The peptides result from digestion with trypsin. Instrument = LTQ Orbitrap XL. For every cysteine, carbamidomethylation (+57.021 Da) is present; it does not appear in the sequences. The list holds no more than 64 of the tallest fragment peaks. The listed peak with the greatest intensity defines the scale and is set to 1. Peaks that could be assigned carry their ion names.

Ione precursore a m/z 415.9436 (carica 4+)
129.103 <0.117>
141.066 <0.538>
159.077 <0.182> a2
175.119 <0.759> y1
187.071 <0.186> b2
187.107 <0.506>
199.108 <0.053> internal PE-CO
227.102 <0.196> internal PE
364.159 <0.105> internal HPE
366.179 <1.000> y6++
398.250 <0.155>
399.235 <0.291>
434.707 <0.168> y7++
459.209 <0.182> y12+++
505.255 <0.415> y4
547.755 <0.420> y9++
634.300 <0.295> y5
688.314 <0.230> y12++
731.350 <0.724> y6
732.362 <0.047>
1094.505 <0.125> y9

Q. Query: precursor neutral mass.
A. 1659.745 Da [(m/z − 1.00728) × 4].

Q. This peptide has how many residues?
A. Peptide length = 15 residues.

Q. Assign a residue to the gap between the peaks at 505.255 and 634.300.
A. A gap of 129.045 fits glutamate (E), residue mass 129.043.

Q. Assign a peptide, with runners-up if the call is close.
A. ADVGSHPEHPEICGR
Chance of being right: 99%
Close rivals: none

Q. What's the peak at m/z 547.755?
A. The signal at m/z 547.755 corresponds to y9++, namely the last 9 residues (PEHPEICGR), charge 2+.

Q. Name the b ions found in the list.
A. b2.

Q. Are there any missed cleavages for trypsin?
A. No site was missed.

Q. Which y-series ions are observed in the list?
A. y1, y4, y5, y6, y7, y9 and y12.